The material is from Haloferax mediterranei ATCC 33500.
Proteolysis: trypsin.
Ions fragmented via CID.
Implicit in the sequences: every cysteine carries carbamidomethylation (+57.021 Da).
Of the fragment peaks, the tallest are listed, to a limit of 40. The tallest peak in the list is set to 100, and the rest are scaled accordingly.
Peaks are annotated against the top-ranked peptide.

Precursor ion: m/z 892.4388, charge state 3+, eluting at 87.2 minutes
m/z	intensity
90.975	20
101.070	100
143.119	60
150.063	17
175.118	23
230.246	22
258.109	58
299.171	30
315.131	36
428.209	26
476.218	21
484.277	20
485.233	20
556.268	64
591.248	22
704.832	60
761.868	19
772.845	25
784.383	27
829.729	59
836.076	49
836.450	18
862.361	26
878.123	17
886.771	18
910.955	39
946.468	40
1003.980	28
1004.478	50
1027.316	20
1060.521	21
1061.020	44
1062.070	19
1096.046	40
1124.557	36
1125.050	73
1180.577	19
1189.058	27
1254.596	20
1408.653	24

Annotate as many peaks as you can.
101.070 imm. Q | 1125.050 y21^2 M+1 | 556.268 b6 | 143.119 a2 | 704.832 y12^2 | 258.109 internal QE | 1004.478 y18^2 M+1 | 946.468 y17^2 | 1096.046 y20^2 | 910.955 y16^2 | 315.131 internal QEG | 1124.557 y21^2 | 299.171 b3 | 1003.980 y18^2 | 784.383 b8 | 1189.058 y22^2 | 428.209 b4 | 1408.653 y12 | 175.118 y1 | 591.248 y4 | 1060.521 y9 | 476.218 y3 | 485.233 b5 | 1180.577 y22-17^2 | 886.771 parent-17^3

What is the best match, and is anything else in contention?
AVQEGAIDAGLEIPHNDAVLADWDR
Chance of being right: 0.99

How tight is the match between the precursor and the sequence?
Referenced to the computed m/z of 892.4402, the error is -1.5 ppm.

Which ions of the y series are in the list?
y1, y3, y4, y9, y12, y16, y17, y18, y20, y21 and y22.

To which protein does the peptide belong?
Large ribosomal subunit protein uL18 (rpl18, P50561), residues 118 to 142.

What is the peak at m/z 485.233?
m/z 485.233, ion b5, the first 5 residues (AVQEG), charge 1+.